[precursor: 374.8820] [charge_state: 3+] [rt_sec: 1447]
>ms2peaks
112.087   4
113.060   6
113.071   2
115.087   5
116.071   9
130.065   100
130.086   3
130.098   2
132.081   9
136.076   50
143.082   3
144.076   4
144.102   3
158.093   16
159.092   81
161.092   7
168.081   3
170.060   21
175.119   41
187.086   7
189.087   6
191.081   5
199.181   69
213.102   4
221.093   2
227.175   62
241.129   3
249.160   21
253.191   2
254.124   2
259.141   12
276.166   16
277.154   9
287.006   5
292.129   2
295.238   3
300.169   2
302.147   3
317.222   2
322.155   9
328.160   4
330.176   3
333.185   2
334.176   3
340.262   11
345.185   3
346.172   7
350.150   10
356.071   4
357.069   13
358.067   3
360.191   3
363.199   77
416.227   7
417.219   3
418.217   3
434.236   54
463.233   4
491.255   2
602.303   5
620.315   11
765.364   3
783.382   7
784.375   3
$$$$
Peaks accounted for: y1 +R 175.119; y2 +T 276.166; y3 +S 363.199; y4 +A 434.236; y5 +W 620.315; y6 +Y 783.382; b2 +LL 227.175; b3 +I 340.262; y1-NH3 158.093; y2-NH3 259.141; y3-H2O 345.185; y3-NH3 346.172; y4-H2O 416.227; y5-H2O 602.303; y5-NH3²⁺ 302.147; y6-H2O 765.364; a2 199.181; internal ST-CO 161.092; internal ST 189.087; internal IY-CO 249.160; internal IY 277.154; internal YW-CO 322.155; internal YW 350.150; internal IYW 463.233; immonium R-NH3 112.087; immonium Y 136.076; immonium W 159.092
Peptide candidates:
#1 LLIYWASTR | very strong, 99%
PTMs: none; Matched intensity: 70%; Bonds covered: 7 of 8; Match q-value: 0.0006; Observed mass: 1121.624 Da; Order taken from the database: none

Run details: Proteolytic enzyme: trypsin. Acquired on Q Exactive HF with HCD.